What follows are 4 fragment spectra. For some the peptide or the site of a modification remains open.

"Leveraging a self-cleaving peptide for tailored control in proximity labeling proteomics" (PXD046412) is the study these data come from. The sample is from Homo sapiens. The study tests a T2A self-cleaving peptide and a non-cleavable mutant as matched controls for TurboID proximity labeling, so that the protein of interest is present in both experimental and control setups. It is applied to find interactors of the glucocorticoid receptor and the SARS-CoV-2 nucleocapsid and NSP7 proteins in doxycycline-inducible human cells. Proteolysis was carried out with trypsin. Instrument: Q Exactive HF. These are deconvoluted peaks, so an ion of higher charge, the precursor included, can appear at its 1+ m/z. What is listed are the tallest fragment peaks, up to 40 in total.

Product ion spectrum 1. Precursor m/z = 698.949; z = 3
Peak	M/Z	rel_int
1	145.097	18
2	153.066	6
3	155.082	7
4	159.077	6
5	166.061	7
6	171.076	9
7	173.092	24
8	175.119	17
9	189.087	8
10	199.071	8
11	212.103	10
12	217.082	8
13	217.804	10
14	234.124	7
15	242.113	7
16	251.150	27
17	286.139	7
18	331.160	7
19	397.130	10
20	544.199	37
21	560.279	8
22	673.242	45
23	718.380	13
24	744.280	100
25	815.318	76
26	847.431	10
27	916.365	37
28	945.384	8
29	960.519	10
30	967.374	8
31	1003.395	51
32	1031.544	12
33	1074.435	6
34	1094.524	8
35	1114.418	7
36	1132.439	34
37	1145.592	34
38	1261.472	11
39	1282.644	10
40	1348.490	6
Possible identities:
1) ATGTSSGANSEESTAAEFC[+119.0041]R | tentative
Explained peaks: {"y1": 175.119, "y2": 397.130, "y2²⁺": 199.071, "y3": 544.199, "y4": 673.242, "y5": 744.280, "y6": 815.318, "y7": 916.365, "y8": 1003.395, "y9": 1132.439, "y10": 1261.472, "b2": 173.092, "b4": 331.160, "y9-H2O": 1114.418, "b2-H2O": 155.082, "b3-H2O": 212.103, "b11-H2O": 945.384, "b12-H2O": 1074.435, "a2": 145.097, "internal-TG": 159.077, "internal-TS-H2O": 171.076, "internal-TS": 189.087, "internal-SE": 217.082}

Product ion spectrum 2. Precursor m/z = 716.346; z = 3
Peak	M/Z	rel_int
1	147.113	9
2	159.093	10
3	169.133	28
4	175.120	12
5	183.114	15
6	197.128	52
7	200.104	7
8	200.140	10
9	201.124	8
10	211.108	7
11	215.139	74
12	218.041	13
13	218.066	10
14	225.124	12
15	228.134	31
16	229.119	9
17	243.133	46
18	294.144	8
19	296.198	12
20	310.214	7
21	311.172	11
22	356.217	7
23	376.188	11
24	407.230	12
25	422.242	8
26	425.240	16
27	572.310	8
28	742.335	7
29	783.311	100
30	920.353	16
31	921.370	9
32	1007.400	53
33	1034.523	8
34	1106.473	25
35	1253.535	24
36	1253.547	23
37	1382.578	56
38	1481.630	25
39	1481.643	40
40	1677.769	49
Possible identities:
1) ELLNPVVEFVSHPSTTC[+119.0041]R | doubtful
Explained peaks: {"y1": 175.120, "y6": 783.311, "y8": 1007.400, "y9": 1106.473, "y10": 1253.535, "y11": 1382.578, "y12": 1481.643, "y14": 1677.769, "b2": 243.133, "b3": 356.217, "b2-H2O": 225.124, "a2": 215.139, "internal-PV-CO": 169.133, "internal-PV": 197.128, "internal-LN-CO": 200.140, "internal-VE-CO": 201.124, "internal-VE-H2O": 211.108, "internal-LN": 228.134, "internal-VE": 229.119, "internal-PVV": 296.198, "internal-NPV": 311.172, "internal-VEF": 376.188, "internal-PVVE": 425.240, "internal-PVVEF": 572.310}

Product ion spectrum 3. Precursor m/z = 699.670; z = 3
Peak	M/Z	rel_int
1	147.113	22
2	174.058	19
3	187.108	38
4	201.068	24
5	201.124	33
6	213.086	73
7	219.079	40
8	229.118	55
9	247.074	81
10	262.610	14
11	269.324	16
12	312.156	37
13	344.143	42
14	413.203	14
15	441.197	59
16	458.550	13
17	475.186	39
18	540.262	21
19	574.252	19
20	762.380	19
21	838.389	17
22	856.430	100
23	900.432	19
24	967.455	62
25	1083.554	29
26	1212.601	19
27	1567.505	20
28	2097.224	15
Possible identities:
1) MDIDVPDVEVQGPDW[+3.9949]HLK | doubtful
Explained peaks: {"y1": 147.113, "y7": 856.430, "y9": 1083.554, "y10": 1212.601, "y13²⁺": 762.380, "b2": 247.074, "b4": 475.186, "b5": 574.252, "y8-NH3": 967.455, "a2": 219.079, "internal-DI-CO": 201.124, "internal-PD": 213.086, "internal-DI": 229.118, "internal-DVP": 312.156, "internal-DID": 344.143, "internal-PDVE": 441.197}

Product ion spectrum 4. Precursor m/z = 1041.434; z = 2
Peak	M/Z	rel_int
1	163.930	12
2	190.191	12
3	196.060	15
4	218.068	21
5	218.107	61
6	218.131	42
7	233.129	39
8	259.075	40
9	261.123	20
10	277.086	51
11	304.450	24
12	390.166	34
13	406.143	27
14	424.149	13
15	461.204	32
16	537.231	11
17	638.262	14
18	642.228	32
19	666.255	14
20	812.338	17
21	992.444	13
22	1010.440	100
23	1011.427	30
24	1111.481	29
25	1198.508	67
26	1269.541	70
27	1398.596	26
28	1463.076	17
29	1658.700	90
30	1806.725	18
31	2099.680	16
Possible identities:
1) EM[+15.9949]FPYEASTPTGISASC[+119.0041]R | fairly confident
Explained peaks: {"y5": 642.228, "y7": 812.338, "y9": 1010.440, "y10": 1111.481, "y11": 1198.508, "y12": 1269.541, "y13": 1398.596, "y15": 1658.700, "b2": 277.086, "b3": 424.149, "y9-H2O": 992.444, "b2-H2O": 259.075, "b3-H2O": 406.143, "b5-H2O": 666.255, "internal-PY-CO": 233.129, "internal-PY": 261.123, "internal-PYE": 390.166, "internal-FPYE": 537.231}